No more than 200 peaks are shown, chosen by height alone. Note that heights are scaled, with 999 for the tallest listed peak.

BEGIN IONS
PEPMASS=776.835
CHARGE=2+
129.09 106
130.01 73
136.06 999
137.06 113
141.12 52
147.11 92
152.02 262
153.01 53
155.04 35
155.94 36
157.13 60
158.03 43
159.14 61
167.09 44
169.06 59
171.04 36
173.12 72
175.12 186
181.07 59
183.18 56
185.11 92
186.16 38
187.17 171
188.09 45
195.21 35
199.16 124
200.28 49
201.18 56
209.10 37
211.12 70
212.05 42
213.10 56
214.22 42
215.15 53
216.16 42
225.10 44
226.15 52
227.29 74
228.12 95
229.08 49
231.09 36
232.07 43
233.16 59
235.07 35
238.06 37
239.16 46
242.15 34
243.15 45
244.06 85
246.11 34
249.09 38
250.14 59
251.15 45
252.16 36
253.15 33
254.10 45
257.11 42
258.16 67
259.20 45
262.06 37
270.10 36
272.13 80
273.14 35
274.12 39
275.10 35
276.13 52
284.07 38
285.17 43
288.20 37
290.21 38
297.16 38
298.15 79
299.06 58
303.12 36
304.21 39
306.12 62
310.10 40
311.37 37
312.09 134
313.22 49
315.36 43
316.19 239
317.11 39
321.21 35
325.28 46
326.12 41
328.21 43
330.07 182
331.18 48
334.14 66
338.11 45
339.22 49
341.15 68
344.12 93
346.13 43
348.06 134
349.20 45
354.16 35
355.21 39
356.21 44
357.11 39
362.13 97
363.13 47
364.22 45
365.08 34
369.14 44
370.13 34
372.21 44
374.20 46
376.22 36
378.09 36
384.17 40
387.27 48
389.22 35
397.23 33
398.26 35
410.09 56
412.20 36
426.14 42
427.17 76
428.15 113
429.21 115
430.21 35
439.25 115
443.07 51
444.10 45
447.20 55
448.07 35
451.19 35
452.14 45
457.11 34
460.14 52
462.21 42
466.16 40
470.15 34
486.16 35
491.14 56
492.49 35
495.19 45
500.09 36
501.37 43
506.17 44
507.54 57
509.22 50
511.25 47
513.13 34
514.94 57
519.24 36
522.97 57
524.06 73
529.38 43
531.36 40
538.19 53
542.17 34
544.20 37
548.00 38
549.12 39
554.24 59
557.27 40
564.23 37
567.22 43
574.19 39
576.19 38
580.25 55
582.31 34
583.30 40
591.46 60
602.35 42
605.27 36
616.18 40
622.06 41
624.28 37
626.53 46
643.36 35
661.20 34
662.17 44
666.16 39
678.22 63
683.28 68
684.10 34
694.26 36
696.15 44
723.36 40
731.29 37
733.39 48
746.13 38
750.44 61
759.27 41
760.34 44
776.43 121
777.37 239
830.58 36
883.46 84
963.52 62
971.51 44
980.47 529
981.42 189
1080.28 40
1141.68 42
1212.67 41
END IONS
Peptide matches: {"ES[Phospho]YIPTVEDTYR": "95%"}
PTMs: phosphorylation on S2; Chemical formula: C65H98N15O27P; Calculated monoisotopic mass: 1551.6494 Da; Matched intensity: 19%; Bond coverage: 8 of 11; Protein match: GTP-binding protein Di-Ras2 (Diras2, Q5PR73); Location: 34-45; Precursor neutral mass: 1551.655 Da; Stretches of unproven order: E1-Y3, T6-V7
Matched peaks:
ion	m/z
Y immonium	136.06
y1	175.12
b2-H3PO4	199.16
y2	338.11
b3-H3PO4	362.13
y3	439.25
b3	460.14
y4	554.24
y5	683.28
y5 isotope	684.10
y7	883.46
y8	980.47

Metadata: Organism of origin: Mus musculus. The spectra were recorded on Orbitrap Fusion Lumos. MS2 resolution: low (0.5 m/z tolerance).